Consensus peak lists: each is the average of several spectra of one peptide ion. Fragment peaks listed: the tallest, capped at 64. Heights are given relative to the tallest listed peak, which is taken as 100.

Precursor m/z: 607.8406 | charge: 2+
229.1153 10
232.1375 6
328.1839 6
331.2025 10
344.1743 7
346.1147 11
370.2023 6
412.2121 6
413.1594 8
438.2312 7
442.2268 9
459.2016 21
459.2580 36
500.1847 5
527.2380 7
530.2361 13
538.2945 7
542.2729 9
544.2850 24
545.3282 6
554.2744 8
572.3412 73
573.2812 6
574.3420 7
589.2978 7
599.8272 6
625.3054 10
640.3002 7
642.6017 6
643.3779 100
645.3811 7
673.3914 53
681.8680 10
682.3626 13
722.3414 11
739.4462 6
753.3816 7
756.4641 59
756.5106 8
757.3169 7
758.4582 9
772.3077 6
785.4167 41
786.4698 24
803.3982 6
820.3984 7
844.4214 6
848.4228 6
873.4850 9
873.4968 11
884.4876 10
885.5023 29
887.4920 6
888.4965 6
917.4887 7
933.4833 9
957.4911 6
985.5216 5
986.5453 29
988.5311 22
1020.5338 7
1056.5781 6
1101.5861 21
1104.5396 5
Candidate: IDTELALQVGR
P(correct): 99%
Elemental formula: C52H91N15O18 | Calculated monoisotopic mass: 1213.6667 Da | Intensity explained: 49% | Stretches of unproven order: G10-R11
Fragment matches: {"y6": 643.3779, "y5": 572.3412, "y7": 756.4641, "y4": 459.2580, "y9": 986.5453, "y8": 885.5023, "b4": 459.2016, "y10": 1101.5861, "internal DTE": 346.1147, "b2": 229.1153, "y3": 331.2025, "b6-H2O": 625.3054, "y4-NH3": 442.2268, "b5-H2O": 554.2744, "internal TEL": 344.1743, "y2": 232.1375, "y7-NH3": 739.4462}

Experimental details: In terms of species, the sample is from Zea mays. Fragment ions were generated by CID.